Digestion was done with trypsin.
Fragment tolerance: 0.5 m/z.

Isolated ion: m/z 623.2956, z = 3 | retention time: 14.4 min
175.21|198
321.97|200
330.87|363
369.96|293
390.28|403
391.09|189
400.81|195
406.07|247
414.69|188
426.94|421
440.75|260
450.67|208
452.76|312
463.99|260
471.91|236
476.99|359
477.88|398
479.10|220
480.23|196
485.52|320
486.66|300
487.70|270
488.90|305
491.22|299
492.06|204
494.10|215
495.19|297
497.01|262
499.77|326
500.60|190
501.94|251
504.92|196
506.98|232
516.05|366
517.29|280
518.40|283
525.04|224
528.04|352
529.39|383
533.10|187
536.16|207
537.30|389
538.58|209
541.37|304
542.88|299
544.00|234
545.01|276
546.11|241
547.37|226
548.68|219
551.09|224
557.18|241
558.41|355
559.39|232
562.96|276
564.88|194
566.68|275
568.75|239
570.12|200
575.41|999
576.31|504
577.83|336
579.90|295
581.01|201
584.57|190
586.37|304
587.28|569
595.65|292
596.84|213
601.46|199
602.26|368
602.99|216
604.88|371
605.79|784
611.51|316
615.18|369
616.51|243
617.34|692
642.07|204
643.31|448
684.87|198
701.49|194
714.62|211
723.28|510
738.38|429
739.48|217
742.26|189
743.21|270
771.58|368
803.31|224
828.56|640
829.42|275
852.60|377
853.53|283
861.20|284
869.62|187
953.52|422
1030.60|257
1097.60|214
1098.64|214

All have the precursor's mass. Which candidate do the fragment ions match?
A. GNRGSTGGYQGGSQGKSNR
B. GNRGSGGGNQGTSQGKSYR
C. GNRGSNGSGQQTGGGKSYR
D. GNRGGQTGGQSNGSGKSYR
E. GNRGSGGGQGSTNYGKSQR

E, sequence GNRGSGGGQGSTNYGKSQR.

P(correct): 99%
Fragment assignments: y1 175.21, y6(2+) 369.96, y3 390.28, b10(2+) 414.69, y7(2+) 426.94, y4 518.40, b6 529.39, y5 575.41, y5 M+1 576.31, b7 586.37, p-H2O(3+) 617.34, y12(2+) 642.07, b8 643.31, y6 738.38, y6 M+1 739.48, b10 828.56, b10 M+1 829.42, y7 852.60, y8 953.52, y10 1097.60